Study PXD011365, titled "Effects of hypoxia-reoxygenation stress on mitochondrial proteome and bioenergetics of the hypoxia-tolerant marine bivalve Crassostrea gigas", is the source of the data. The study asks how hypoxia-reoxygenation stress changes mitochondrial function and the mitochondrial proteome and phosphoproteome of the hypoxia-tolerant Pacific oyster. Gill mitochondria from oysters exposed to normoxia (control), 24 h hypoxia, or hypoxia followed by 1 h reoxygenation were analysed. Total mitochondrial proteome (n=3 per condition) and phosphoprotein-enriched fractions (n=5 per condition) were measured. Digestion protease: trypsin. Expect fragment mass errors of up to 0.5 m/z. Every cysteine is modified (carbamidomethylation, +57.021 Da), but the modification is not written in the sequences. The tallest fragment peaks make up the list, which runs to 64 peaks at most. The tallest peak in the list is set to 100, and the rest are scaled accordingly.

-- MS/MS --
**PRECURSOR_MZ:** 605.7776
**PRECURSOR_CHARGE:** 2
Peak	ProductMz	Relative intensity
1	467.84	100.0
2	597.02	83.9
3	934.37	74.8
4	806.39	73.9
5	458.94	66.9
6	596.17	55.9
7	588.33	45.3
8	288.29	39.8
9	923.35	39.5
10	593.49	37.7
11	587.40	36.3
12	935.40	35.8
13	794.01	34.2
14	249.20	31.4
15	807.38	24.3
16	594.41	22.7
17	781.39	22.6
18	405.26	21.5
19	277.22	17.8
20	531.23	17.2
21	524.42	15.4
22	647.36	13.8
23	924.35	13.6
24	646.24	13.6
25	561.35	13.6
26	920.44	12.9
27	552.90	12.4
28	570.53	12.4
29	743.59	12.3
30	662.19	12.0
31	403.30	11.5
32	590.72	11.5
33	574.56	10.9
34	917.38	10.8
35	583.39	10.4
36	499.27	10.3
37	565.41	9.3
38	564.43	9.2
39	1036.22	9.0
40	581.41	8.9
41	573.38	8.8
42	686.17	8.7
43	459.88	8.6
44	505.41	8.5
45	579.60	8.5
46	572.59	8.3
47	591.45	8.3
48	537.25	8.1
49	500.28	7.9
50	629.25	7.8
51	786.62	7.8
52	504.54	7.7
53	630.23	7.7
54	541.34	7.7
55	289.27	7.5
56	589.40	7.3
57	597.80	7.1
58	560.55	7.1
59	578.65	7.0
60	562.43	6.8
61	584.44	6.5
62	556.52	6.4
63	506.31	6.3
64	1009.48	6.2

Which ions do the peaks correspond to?
y2 +IR (288.29); y3 +D (403.30); y4 +Q (531.23); y5 +D (646.24); y6 +C (806.39); y7 +Q (934.37); y7²⁺ (467.84); y8²⁺ +I (524.42); b2 +YI (277.22); b3 +Q (405.26); b4 +C (565.41); b7 +DQD (923.35); y5-NH3 (629.25); y7-NH3 (917.38); b5-H2O (662.19); a2 (249.20); precursor-H2O²⁺ (597.02); y6 13C (807.38); b7 13C (924.35); y7 13C (935.40)

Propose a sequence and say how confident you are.
  YIQCDQDIR (0.99)

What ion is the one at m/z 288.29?
The peak at m/z 288.29 is assigned to y2, which represents the last 2 residues (IR), charge 1+.

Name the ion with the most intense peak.
The m/z 467.84 peak is y7²⁺, meaning the last 7 residues (QCDQDIR), charge 2+.